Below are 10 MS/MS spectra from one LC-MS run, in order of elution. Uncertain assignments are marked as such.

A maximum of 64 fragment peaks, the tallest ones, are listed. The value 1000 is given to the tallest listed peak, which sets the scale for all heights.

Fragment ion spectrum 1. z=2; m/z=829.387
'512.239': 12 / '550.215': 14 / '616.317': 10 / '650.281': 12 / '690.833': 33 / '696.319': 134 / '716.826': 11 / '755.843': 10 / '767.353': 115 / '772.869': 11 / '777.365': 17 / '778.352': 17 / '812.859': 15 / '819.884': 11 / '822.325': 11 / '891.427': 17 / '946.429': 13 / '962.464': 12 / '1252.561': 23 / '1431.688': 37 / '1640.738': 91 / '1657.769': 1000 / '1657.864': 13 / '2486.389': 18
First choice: NYKDEQIAPSYSDK (strong, 90%)
Modified residues: none | Share of listed intensity explained: 83% | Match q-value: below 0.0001
Identified fragments:
* 512.239 = y4
* 696.319 = y6
* 767.353 = y7
* 1252.561 = y11
* 690.833 = y12++
* 650.281 = b5
* 891.427 = b7
* 962.464 = b8
* 1657.769 = parent
* 550.215 = int(PSYSD)

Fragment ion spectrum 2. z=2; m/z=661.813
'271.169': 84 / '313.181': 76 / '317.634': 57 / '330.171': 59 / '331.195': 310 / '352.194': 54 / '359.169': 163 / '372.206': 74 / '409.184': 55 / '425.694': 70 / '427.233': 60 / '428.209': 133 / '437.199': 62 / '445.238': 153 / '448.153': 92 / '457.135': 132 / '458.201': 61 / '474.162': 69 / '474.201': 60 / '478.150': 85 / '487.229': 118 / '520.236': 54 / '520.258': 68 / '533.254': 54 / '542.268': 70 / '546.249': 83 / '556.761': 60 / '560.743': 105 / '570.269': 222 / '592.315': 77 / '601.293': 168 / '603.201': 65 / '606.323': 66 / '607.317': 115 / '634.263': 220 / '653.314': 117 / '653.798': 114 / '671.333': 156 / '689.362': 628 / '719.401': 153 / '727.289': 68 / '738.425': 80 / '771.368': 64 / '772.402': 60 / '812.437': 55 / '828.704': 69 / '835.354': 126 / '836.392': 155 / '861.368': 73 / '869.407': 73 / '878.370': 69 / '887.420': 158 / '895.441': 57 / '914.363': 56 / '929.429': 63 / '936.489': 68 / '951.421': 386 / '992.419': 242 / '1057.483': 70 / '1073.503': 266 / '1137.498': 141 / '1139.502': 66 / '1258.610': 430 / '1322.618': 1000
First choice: GKWDM[Oxidation]PFNPSK (very strong, 99%)
Modified residues: oxidation on M5 | Share of listed intensity explained: 55% | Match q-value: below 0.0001
Identified fragments:
* 331.195 = y3
* 445.238 = y4
* 689.362 = y6
* 836.392 = y7
* 951.421 = y8
* 1137.498 = y9
* 372.206 = b3
* 487.229 = b4
* 634.263 = b5
* 317.634 = b5++
* 992.419 = b8
* 313.181 = y3-H2O
* 427.233 = y4-H2O
* 428.209 = y4-NH3
* 887.420 = y8-CH4SO
* 1073.503 = y9-CH4SO
* 560.743 = y9-NH3++
* 570.269 = b5-CH4SO
* 1322.618 = parent
* 359.169 = int(PFN)

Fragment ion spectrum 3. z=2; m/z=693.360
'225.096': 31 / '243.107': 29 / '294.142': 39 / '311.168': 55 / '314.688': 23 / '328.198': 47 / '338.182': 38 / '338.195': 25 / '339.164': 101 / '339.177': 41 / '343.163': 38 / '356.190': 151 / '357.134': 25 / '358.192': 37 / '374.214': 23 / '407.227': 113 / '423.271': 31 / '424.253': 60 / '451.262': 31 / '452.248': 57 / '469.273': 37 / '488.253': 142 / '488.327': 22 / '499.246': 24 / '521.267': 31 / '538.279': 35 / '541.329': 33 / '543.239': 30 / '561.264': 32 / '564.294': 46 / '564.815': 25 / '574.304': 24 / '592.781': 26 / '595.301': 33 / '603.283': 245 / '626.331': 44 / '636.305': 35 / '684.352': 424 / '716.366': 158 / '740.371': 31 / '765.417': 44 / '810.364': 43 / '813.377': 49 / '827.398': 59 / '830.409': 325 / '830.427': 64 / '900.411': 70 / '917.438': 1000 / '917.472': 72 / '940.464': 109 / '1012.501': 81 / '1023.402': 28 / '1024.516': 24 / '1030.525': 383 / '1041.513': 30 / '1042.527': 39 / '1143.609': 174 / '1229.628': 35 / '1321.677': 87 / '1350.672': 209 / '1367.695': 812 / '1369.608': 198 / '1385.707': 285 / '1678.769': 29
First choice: QNLLSNLDNQAR (weak, 50%); or QNLISNLDNQAR (weak, 50%)
Identified fragments, taking the likeliest candidate:
* 374.214 = y3
* 488.253 = y4
* 603.283 = y5
* 716.366 = y6
* 830.409 = y7
* 917.438 = y8
* 1030.525 = y9
* 1143.609 = y10
* 243.107 = b2
* 356.190 = b3
* 469.273 = b4
* 1012.501 = b9
* 813.377 = y7-NH3
* 900.411 = y8-NH3
* 225.096 = b2-H2O
* 338.182 = b3-H2O
* 339.164 = b3-NH3
* 451.262 = b4-H2O
* 452.248 = b4-NH3
* 765.417 = b7-H2O
* 328.198 = a3
* 684.352 = parent-H2O++
* 1385.707 = parent
* 343.163 = int(NLD)

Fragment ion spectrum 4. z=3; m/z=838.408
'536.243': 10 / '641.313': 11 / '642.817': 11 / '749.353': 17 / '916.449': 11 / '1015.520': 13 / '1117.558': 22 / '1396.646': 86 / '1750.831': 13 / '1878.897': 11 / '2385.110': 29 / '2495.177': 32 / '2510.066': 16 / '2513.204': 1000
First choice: KGGVETLC[Carbamidomethyl]AVHEDPSVAQVTQC[Carbamidomethyl]K (strong, 90%)
Modified residues: carbamidomethylation on C8 and carbamidomethylation on C22 | Share of listed intensity explained: 94% | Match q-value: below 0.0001 | Protein match: Cystatin C (Amyloid angiopathy and cerebral hemorrhage) (cst3, A0A8C1KQT7)
Identified fragments:
* 536.243 = y4
* 1117.558 = y10
* 2385.110 = y22
* 916.449 = b9
* 1015.520 = b10
* 641.313 = b12++
* 1396.646 = b13
* 1750.831 = b17
* 1878.897 = b18
* 2513.204 = parent

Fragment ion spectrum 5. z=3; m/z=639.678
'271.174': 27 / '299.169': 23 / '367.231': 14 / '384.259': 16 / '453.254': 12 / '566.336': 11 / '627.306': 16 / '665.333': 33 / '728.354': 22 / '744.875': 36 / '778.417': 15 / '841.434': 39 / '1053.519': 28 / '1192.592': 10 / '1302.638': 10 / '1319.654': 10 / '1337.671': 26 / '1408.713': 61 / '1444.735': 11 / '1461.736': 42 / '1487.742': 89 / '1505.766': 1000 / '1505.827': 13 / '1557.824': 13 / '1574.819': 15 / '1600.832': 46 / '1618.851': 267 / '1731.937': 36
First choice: GGAILPAQRPDITTTYSR (very strong, 99%)
Modified residues: none | Share of listed intensity explained: 92% | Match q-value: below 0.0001
Identified fragments:
* 627.306 = y5
* 728.354 = y6
* 841.434 = y7
* 1053.519 = y9
* 1337.671 = y11
* 1408.713 = y12
* 1505.766 = y13
* 1618.851 = y14
* 1731.937 = y15
* 299.169 = b4
* 1192.592 = y10-NH3
* 1319.654 = y11-H2O
* 1487.742 = y13-H2O
* 744.875 = y13-NH3++
* 1600.832 = y14-H2O
* 271.174 = a4
* 453.254 = int(PAQR)
* 665.333 = int(PAQRPD)

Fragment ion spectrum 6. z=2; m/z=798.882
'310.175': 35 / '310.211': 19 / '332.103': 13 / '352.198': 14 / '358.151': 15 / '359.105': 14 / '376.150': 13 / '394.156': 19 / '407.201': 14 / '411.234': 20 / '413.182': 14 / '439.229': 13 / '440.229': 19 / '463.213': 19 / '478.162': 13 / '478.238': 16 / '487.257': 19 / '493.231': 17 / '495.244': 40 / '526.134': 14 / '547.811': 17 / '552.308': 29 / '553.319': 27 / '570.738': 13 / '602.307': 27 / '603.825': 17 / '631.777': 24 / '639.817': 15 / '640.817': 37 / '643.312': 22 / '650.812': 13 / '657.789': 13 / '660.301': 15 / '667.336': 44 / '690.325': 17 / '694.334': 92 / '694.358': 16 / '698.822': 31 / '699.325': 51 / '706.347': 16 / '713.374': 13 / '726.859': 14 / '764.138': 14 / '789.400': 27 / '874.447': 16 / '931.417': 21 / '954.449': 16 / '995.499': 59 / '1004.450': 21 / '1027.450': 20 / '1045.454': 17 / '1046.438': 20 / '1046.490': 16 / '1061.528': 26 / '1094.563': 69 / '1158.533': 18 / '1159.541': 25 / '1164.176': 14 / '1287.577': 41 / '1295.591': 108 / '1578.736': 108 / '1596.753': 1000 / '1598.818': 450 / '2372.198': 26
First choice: SLTHLDGTEFADYK (strong, 90%)
Modified residues: none | Share of listed intensity explained: 50% | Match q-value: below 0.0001
Identified fragments:
* 310.175 = y2
* 643.312 = y5
* 1045.454 = y9
* 1158.533 = y10
* 1295.591 = y11
* 698.822 = y12++
* 439.229 = b4
* 552.308 = b5
* 667.336 = b6
* 954.449 = b9
* 1287.577 = b12
* 478.238 = y4-H2O
* 1027.450 = y9-H2O
* 706.347 = b7-H2O
* 411.234 = a4
* 1596.753 = parent
* 699.325 = y12++ 13C
* 1159.541 = y10 13C

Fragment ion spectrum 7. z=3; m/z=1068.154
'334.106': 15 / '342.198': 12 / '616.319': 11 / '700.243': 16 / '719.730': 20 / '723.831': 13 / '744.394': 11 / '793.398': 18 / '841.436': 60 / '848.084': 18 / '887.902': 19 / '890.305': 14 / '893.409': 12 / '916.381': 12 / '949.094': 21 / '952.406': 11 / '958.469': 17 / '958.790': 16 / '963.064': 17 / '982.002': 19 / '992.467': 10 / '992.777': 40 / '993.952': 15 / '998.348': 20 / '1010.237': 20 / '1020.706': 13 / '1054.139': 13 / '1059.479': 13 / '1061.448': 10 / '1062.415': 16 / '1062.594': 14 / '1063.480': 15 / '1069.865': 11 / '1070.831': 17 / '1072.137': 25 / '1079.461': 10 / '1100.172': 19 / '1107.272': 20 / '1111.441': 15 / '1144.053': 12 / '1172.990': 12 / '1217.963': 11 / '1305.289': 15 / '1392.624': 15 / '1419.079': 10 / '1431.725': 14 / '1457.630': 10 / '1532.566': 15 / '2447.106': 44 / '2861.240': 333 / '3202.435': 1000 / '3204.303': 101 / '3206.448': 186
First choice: VELPDSDC[Carbamidomethyl]ALDSKPQTTETC[Carbamidomethyl]NPQIC[Carbamidomethyl]PAR (strong, 90%)
Modified residues: carbamidomethylation on C8, carbamidomethylation on C20 and carbamidomethylation on C25 | Share of listed intensity explained: 63% | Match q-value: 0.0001
Identified fragments:
* 616.319 = y5
* 744.394 = y6
* 841.436 = y7
* 723.831 = y12++
* 1144.053 = y20++
* 2447.106 = y21
* 2861.240 = y25
* 342.198 = b3
* 916.381 = b8
* 993.952 = b18++
* 1172.990 = b21-NH3++
* 3202.435 = parent

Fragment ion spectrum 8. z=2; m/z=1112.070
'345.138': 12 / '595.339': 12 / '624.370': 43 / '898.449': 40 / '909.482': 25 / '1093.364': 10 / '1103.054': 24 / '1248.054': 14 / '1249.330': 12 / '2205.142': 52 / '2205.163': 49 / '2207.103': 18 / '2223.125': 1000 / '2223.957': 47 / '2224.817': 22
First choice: GIGSLPVFGTC[Carbamidomethyl]DASVSLQSSIK (weak, 60%); or other (weak, 40%)
Identified fragments:
* 898.449 = y17++
* 624.370 = b7
* 1103.054 = parent-H2O++
* 2223.125 = parent

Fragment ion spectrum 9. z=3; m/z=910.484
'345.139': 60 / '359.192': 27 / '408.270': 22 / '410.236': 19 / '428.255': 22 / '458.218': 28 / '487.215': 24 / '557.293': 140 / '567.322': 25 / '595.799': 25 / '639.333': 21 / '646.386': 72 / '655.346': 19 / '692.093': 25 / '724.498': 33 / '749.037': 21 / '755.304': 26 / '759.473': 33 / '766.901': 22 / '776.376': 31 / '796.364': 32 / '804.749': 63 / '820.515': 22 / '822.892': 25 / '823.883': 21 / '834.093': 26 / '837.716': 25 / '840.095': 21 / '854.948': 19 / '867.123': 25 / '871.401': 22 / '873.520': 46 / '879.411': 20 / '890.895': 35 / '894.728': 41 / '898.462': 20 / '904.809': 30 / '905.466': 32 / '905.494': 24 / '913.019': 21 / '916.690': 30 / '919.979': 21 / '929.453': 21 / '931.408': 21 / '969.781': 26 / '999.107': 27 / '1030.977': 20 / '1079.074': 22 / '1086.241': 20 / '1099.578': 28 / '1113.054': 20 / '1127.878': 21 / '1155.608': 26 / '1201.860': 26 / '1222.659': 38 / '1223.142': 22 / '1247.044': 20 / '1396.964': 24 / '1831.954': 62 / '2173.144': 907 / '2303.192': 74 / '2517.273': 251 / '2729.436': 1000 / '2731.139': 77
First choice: IVSQEPPFPKPNM[Oxidation]FDINILSGTIR (strong, 90%)
Modified residues: oxidation on M13 | Share of listed intensity explained: 66% | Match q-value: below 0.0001
Identified fragments:
* 646.386 = y6
* 759.473 = y7
* 873.520 = y8
* 1831.954 = y16
* 2173.144 = y19
* 2517.273 = y22
* 428.255 = b4
* 557.293 = b5
* 898.462 = b8
* 410.236 = b4-H2O
* 904.809 = parent-NH3+++
* 2729.436 = parent
* 345.139 = int(SQE)
* 359.192 = int(LSGT)

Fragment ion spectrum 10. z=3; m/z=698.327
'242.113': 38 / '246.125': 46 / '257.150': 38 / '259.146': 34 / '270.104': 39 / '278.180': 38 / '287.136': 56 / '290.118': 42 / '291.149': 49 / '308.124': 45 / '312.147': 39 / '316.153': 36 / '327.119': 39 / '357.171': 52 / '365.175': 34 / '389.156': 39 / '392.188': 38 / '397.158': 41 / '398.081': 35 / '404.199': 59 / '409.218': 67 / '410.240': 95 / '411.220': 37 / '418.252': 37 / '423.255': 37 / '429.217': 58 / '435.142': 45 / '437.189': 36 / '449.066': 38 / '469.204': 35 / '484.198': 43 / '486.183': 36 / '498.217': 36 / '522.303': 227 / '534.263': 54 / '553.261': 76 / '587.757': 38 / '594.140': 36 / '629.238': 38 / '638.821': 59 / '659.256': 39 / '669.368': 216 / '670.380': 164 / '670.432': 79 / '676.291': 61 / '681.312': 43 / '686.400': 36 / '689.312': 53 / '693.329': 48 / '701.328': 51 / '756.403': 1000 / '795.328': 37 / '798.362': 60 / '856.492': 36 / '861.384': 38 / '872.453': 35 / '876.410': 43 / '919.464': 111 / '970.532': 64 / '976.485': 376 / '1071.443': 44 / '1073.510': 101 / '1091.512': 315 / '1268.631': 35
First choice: ELNVDGTC[Carbamidomethyl]LDGYSFIFSR (strong, 90%)
Modified residues: carbamidomethylation on C8 | Share of listed intensity explained: 51% | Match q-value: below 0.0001
Identified fragments:
* 409.218 = y3
* 522.303 = y4
* 669.368 = y5
* 756.403 = y6
* 919.464 = y7
* 976.485 = y8
* 1091.512 = y9
* 392.188 = y3-NH3
* 1073.510 = y9-H2O
* 553.261 = b5-H2O
* 308.124 = int(GYS)

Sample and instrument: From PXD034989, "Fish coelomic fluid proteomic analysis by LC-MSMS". The digesting enzyme was trypsin. Spectra were acquired on timsTOF Pro.